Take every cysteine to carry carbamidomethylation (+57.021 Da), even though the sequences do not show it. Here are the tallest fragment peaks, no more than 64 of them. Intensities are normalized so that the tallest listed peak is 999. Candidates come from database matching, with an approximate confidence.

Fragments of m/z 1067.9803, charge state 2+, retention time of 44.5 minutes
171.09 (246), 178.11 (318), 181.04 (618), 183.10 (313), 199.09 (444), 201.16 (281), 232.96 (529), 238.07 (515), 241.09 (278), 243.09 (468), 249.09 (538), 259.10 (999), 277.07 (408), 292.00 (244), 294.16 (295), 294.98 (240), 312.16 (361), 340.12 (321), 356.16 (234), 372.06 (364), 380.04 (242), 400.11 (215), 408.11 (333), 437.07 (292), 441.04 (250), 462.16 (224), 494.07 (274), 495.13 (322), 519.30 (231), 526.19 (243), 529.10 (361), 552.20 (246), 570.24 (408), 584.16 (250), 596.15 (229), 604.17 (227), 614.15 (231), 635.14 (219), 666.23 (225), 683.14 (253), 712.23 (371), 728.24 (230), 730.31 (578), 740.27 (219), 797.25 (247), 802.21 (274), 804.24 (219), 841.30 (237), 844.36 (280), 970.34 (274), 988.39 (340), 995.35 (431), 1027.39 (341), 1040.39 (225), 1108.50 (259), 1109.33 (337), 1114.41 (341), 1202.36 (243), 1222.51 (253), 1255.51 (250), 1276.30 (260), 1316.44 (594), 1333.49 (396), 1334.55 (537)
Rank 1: LYQGGPGGGGGSGSSGGPTIEEVD
Conf.: fairly high, 90%
Close rivals: none
Mods: none
Matched intensity: 35%
Backbone bonds with an ion: 9 of 23
Precursor neutral mass: 2133.946 Da
Order not shown by the fragments: L1-Y2, Q3-G4, P6-G8, G11-S12, G13-G17, P18-T19, I20-E22, V23-D24
Interpreted peaks: {"232.96": "y2+", "249.09": "a2+", "259.10": "b2-H2O+", "277.07": "b2+", "462.16": "b4+", "519.30": "b5+", "604.17": "y5+", "712.23": "b8-H2O+", "730.31": "b8+", "802.21": "y7+", "841.30": "y8-H2O+", "844.36": "b10+", "970.34": "b12-H2O+", "988.39": "b12+", "1027.39": "b13-H2O+", "1114.41": "b14-H2O+", "1202.36": "b15-NH3+", "1316.44": "b17-NH3+", "1333.49": "b17+"}

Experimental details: Proteolytic enzyme: trypsin. Fragmentation used: HCD. Fragment masses are of low resolution, good to about 0.5 m/z.